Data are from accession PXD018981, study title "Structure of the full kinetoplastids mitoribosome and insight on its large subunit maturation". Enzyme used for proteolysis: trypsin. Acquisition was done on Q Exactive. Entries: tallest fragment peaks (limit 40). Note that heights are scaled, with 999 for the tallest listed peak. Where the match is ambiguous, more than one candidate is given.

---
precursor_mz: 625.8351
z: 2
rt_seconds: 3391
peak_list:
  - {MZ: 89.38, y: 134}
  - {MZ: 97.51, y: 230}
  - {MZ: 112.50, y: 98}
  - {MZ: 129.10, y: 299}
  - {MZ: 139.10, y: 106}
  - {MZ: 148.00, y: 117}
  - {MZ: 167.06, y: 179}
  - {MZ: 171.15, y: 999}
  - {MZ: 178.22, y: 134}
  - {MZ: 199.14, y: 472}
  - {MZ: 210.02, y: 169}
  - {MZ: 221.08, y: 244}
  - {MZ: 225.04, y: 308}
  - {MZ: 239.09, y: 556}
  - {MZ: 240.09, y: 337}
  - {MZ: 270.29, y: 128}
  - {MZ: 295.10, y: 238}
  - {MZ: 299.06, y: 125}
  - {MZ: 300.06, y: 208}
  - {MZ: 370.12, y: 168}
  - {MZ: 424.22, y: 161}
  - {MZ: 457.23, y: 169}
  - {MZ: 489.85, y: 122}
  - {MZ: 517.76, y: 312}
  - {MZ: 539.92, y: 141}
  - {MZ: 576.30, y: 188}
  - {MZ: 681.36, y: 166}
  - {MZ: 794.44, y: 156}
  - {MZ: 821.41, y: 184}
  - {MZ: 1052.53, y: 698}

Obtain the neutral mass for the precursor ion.
Evaluating 2 × (m/z − 1.00728) gives 1249.656 Da.

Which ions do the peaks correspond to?
y4 at 424.22; y6 +EK at 681.36; y7 +L at 794.44; y9 +EE at 1052.53; y10^2 +V at 576.30; b2 +VV at 199.14; b4 +EE at 457.23; y1-H2O at 129.10; y9-H2O^2 at 517.76; a2 at 171.15

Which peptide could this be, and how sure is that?
VVEELEKGYGK (very high, 99%)